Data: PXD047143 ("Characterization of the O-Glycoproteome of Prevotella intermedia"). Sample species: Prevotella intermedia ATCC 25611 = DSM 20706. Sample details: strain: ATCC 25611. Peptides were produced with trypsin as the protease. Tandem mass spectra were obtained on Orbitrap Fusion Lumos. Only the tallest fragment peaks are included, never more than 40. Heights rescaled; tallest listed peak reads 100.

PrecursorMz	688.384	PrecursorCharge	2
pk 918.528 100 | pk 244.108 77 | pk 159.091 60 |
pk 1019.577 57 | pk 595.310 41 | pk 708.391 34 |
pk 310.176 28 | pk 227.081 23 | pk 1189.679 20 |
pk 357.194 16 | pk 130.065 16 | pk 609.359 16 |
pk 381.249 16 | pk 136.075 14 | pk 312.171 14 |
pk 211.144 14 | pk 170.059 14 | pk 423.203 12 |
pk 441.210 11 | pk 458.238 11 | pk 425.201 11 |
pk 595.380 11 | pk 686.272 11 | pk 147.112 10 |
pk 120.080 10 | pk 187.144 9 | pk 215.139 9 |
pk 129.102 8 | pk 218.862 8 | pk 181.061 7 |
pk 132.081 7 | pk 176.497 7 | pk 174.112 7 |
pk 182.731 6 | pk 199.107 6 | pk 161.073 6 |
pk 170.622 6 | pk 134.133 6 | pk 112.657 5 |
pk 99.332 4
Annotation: 129.102 (y1-H2O) | 136.075 (immonium Y) | 147.112 (y1) | 159.091 (immonium W) | 187.144 (internal IT-CO) | 199.107 (internal TP) | 211.144 (internal PI) | 215.139 (internal IT) | 244.108 (b2) | 310.176 (y2) | 357.194 (b3) | 381.249 (internal PIIG) | 425.201 (y3) | 458.238 (b4) | 595.310 (y5) | 609.359 (internal PIIGID) | 708.391 (y6) | 918.528 (y8) | 1019.577 (y9) | 1189.679 (y11)
Call: WGITPIIGIDYK
Confidence in the match: 0.99
Chemical formula: C67H102N14O17
Monoisotopic mass: 1374.7547 Da
Explained intensity: 74%
Cleavages seen: 9 of 11
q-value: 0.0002
Cleavage: one end was not made by the enzyme
Order not shown by the fragments: P5-I6, G8-I9